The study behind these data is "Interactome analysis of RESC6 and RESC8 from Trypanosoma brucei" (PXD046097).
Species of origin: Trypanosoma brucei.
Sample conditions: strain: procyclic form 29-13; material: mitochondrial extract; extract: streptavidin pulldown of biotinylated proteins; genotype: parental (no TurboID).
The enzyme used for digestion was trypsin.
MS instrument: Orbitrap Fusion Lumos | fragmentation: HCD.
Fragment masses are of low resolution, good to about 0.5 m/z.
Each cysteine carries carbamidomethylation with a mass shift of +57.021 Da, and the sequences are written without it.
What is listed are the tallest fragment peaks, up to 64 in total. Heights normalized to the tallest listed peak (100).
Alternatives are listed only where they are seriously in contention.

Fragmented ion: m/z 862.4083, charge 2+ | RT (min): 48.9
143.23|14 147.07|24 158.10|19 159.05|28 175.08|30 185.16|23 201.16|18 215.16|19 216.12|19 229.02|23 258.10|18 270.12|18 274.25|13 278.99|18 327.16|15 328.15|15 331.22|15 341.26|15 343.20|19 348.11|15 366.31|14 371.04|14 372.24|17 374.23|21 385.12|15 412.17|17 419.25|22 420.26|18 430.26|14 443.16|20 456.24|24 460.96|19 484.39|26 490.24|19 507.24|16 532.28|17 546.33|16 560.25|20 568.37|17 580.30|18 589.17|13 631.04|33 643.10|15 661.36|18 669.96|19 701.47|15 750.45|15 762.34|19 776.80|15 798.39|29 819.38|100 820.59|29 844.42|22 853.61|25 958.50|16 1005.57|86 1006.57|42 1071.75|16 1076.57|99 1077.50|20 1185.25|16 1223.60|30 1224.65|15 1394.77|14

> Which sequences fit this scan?
LDTGNFAWGTEASAQR, 99%

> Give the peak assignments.
mz,ion
175.08,y1
374.23,y3
532.28,y5
661.36,y6
762.34,y7
819.38,y8
1005.57,y9
1076.57,y10
1223.60,y11
1394.77,y13
229.02,b2
158.10,y1-17
201.16,a2
853.61,parent-18(2+)
159.05,immonium W
1006.57,y9 isotope
1077.50,y10 isotope
1224.65,y11 isotope

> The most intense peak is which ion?
Peak m/z 819.38 -> y8: the last 8 residues (GTEASAQR), charge 1+.

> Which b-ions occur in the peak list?
b2.

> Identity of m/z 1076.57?
The annotation at m/z 1076.57 is y10, which stands for the last 10 residues (AWGTEASAQR), charge 1+.